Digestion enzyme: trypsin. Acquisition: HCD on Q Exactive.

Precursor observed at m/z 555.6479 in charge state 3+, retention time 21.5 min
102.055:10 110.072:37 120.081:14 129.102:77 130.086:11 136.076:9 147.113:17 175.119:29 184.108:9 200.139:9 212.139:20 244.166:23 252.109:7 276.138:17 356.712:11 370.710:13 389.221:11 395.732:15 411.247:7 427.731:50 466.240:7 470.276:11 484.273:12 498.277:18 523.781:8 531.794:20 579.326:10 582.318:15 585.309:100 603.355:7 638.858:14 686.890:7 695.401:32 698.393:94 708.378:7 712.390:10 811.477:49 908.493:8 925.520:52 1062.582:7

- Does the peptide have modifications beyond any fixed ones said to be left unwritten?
  Yes, the peptide carries oxidation on M1.

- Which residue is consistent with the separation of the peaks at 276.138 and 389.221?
  The separation is 113.083, consistent with leucine or isoleucine (L/I) at residue mass 113.084.

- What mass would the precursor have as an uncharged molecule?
  Evaluating 3 × (m/z − 1.00728) gives 1663.922 Da.

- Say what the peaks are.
  y1 175.119 | y3 411.247 | y4 498.277 | y5 585.309 | y6 698.393 | y7 811.477 | y8 925.520 | y9 1062.582 | y9++ 531.794 | y10++ 582.318 | y11++ 638.858 | y12++ 695.401 | b2 276.138 | b3 389.221 | b5 603.355 | b6++ 370.710 | b7++ 427.731 | b8++ 484.273 | y8-NH3 908.493 | y12-NH3++ 686.890 | b2-CH4SO 212.139 | int HN 252.109 | int LTHN 466.240 | immonium H 110.072

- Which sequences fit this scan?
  {"M(+15.99)KLLTHNLLSSHVR": 0.99}

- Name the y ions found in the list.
  y1, y3, y4, y5, y6, y7, y8, y9, y10, y11 and y12.

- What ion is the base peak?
  That peak, m/z 585.309, is y5: the last 5 residues (SSHVR), charge 1+.

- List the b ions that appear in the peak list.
  b2, b3, b5, b6, b7 and b8.